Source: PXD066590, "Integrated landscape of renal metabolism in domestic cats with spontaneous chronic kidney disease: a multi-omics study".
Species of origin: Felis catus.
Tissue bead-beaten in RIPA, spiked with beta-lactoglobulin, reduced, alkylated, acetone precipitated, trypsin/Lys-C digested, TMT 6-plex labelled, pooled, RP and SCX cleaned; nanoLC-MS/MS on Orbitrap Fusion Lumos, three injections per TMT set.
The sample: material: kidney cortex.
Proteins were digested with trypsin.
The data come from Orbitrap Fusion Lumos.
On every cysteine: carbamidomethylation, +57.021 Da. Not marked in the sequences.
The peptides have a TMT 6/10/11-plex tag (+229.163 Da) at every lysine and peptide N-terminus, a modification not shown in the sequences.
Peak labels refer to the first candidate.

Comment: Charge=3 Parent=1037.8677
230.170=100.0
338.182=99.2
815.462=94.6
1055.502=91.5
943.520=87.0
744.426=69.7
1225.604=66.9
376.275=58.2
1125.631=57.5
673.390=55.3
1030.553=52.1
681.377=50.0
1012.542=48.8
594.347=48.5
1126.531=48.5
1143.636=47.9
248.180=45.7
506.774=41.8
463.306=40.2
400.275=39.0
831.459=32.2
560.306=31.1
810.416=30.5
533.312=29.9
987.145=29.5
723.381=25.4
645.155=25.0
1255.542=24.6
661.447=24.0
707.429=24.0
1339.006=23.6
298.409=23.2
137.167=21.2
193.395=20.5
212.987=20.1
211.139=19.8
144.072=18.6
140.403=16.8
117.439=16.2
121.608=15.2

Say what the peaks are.
230.170 → intact tag
376.275 → y1
400.275 → b2
463.306 → y2
560.306 → b3
594.347 → y3
673.390 → b4
681.377 → y4
744.426 → b5
810.416 → y5
815.462 → b6
943.520 → b7
1012.542 → b8-H2O
1030.553 → b8
1055.502 → y8
1125.631 → b9-H2O
1126.531 → y9
1143.636 → b9
1225.604 → y10

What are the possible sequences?
1) AVCLAAQSIGTGDSNIVVAGGMESMSK - 0.99